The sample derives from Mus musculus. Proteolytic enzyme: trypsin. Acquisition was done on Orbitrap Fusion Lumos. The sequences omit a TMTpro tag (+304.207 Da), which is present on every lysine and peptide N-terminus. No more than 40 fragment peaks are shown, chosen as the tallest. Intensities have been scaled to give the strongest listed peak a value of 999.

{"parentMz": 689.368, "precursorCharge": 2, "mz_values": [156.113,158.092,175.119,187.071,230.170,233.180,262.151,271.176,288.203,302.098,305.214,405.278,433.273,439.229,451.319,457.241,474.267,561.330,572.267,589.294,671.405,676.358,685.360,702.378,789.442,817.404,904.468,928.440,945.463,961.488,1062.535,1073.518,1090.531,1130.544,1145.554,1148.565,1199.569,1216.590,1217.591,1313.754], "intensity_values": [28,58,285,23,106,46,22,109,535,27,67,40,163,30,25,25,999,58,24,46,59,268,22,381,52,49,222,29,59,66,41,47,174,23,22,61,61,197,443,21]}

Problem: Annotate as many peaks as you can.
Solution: 175.119 y1 +R | 288.203 y2 +L | 474.267 y4 +GE | 589.294 y5 +D | 702.378 y6 +L | 817.404 y7 +D | 945.463 y8 +Q | 433.273 b1 +Q | 561.330 b2 +Q | 676.358 b3 +D | 789.442 b4 +L | 904.468 b5 +D | 961.488 b6 +G | 1090.531 b7 +E | 158.092 y1-NH3 | 271.176 y2-NH3 | 457.241 y4-NH3 | 572.267 y5-NH3 | 928.440 y8-NH3 | 405.278 a1 | 1062.535 a7 | 187.071 GE internal | 302.098 DGE internal | 305.214 intact tag

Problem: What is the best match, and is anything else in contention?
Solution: QQDLDGELR
Confidence in the match: 0.99
Not ruled out: none